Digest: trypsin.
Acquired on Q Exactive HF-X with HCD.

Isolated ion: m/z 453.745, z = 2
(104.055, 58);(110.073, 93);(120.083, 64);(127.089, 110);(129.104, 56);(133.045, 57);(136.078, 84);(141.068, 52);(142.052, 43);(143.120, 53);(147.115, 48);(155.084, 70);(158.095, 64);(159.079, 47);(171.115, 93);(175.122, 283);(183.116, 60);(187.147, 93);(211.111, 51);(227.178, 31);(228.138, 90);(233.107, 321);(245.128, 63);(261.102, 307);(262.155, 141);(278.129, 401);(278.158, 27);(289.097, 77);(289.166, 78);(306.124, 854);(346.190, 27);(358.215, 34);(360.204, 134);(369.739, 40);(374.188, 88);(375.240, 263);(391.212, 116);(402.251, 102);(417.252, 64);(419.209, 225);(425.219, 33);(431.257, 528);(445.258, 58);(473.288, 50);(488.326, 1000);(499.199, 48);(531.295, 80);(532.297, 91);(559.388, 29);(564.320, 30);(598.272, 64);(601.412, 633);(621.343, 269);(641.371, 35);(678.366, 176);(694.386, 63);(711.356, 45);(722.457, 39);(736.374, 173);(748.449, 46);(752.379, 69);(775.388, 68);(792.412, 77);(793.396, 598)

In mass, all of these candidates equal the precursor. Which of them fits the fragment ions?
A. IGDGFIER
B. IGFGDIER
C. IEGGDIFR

The peptide is IGDGFIER (A). Matched b and y ion counts: 7 for A, 5 for B and 2 for C.

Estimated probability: 99%
Assigned peaks:
* 175.12 = y1 +R
* 417.25 = y3 +IE
* 564.32 = y4 +F
* 621.34 = y5 +G
* 736.37 = y6 +D
* 793.40 = y7 +G
* 171.12 = b2 +IG
* 158.10 = y1-17
* 775.39 = y7-18
* 143.12 = a2
* 120.08 = imm(F)